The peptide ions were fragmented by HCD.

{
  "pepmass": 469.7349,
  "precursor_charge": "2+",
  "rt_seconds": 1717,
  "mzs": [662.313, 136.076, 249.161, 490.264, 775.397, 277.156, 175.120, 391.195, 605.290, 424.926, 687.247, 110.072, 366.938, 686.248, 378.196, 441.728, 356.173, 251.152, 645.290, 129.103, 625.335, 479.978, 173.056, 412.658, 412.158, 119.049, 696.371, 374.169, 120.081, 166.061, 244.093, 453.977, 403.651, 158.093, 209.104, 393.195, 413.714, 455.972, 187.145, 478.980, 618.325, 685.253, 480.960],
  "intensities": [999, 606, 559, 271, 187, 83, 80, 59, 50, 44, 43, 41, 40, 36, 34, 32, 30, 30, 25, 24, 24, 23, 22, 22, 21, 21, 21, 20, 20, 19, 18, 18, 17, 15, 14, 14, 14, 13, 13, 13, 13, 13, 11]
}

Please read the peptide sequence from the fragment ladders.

The neutral mass calculated from the precursor m/z 469.7349 and charge 2+ is 937.455 Da.

y-ion series, C-terminus onward, starting at 19.018 (water plus a proton):
y1 175.120: +156.102 = R
y3 391.195: +216.075 = maybe D + T, or E + S; order not shown
y4 490.264: +99.069 = V
y5 605.290: +115.026 = D
y6 662.313: +57.023 = G
y7 775.397: +113.084 = L/I
Interval from the last y ion to the full peptide (MH+): 163.07 = Y

From these steps alone: YLGDV<gap 216.075>R. Read L as L or I.

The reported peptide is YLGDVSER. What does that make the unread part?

216.075 Da is SE, whose residues add up to 216.075.
Calculated mass 937.451 Da; observed 937.455 Da.

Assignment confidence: confident
What each peak is:
175.120	y1
391.195	y3
490.264	y4
605.290	y5
662.313	y6
775.397	y7
277.156	b2
158.093	y1-NH3
374.169	y3-NH3
645.290	y6-NH3
249.161	a2
173.056	internal GD
136.076	imm(Y)